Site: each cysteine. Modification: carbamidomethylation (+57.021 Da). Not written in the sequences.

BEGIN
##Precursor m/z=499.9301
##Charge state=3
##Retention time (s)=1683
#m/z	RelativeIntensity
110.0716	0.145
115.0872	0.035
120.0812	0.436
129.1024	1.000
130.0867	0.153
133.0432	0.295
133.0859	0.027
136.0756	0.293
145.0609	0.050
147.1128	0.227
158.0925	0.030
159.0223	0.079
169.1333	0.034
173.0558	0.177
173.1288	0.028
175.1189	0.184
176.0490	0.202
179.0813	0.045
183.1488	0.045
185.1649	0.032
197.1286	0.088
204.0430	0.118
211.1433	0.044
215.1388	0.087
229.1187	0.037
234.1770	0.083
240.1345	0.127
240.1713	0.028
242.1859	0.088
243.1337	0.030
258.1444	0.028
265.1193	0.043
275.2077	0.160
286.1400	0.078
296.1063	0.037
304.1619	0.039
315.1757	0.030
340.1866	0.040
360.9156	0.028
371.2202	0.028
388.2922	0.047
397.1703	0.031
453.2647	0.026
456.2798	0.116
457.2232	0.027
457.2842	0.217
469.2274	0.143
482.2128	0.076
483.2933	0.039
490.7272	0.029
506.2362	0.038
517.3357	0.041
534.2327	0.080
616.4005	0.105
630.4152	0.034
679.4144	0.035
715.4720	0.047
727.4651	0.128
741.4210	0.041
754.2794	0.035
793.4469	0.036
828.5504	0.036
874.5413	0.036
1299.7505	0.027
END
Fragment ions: {"147.1128": "y1+ +K", "275.2077": "y2+ +K", "388.2922": "y3+ +L", "517.3357": "y4+ +E", "630.4152": "y5+ +L", "727.4651": "y6+ +P", "874.5413": "y7+ +F", "204.0430": "b1+ +(carb)-C", "129.1024": "y1-H2O+", "130.0867": "y1-NH3+", "754.2794": "b5-NH3+", "176.0490": "a1+", "340.1866": "internal-PLE", "120.0812": "F immonium", "133.0432": "C(cam) immonium", "136.0756": "Y immonium"}
Interpretation: (carb)-CYEKFPLELKK
Estimated probability: 99%
Modifications: carbamylation on the N-terminus
Calculated monoisotopic mass: 1496.7697 Da
Mass error: -0.8 ppm
Intensity explained: 52%
Order not shown by the fragments: Y2-K4

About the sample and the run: The biological material was derived from Homo sapiens. Proteins were digested with trypsin. Acquired with HCD fragmentation.